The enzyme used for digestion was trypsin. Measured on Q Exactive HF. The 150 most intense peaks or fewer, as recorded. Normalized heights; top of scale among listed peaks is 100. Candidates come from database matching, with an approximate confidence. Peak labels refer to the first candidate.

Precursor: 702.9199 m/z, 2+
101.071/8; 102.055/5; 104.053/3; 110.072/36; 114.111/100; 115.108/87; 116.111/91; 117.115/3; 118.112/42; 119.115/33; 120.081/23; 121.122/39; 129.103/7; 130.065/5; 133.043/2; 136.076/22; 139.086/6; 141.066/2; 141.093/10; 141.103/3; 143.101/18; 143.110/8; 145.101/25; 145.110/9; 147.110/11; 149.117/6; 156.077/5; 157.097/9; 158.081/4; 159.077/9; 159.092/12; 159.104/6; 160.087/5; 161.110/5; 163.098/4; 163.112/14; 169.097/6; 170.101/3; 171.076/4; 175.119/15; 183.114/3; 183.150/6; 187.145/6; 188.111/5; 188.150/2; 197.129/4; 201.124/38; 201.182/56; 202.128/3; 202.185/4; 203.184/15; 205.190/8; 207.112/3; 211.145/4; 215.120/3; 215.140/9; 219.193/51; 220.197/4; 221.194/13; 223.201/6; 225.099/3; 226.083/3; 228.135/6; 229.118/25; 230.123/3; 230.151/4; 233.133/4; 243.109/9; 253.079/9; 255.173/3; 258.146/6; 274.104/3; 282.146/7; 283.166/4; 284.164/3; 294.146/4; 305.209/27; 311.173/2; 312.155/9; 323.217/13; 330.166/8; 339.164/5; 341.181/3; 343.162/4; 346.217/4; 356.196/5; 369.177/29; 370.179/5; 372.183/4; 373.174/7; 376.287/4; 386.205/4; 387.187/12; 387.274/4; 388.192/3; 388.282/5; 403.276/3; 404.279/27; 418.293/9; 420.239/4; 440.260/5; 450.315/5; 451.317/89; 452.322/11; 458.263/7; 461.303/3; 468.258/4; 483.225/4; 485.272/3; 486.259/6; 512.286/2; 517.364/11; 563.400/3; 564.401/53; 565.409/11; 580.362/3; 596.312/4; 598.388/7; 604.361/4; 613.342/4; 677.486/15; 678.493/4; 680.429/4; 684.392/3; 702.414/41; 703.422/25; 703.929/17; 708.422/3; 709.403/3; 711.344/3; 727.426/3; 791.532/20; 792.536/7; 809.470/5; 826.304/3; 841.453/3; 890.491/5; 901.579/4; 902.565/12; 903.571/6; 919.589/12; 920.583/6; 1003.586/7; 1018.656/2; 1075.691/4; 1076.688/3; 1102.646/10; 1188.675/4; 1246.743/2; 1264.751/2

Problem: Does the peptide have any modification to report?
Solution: Yes, the peptide carries an iTRAQ 8-plex tag on K10.

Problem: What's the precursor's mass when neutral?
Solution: It is 1403.825 Da, since (m/z − 1.00728) × 2 gives that value.

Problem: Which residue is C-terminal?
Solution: That is lysine (K).

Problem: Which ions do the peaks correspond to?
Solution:
ion	m/z
y1+	451.317
y2+	564.401
y3+	677.486
y4+	791.532
y5+	919.589
y6+	1018.656
b2+	229.118
b3+	330.166
b4+	387.187
b5+	486.259
y5-NH3+	902.565
b3-H2O+	312.155
b4-H2O+	369.177
a2+	201.124
a5+	458.263
internal-TGV	258.146
internal-QNL	356.196
internal-TGVQ	386.205
Imm-Q	101.071
reporter ion	114.111
reporter ion	115.108
reporter ion	116.111
reporter ion	117.115
reporter ion	118.112
reporter ion	119.115
reporter ion	121.122
a2+ isotope	202.128
b2+ isotope	230.123
b4-H2O+ isotope	370.179
b4+ isotope	388.192
y1+ isotope	452.322
y2+ isotope	565.409
y3+ isotope	678.493
y4+ isotope	792.536
y5-NH3+ isotope	903.571

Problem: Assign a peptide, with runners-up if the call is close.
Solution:
* DLTGVQNLLK(+304.21) [0.99]

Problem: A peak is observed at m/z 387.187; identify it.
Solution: The ion observed at m/z 387.187 is b4+. It represents the first 4 residues (DLTG), charge 1+.

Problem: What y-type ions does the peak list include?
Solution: y1, y2, y3, y4, y5 and y6.

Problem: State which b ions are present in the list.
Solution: b2, b3, b4 and b5.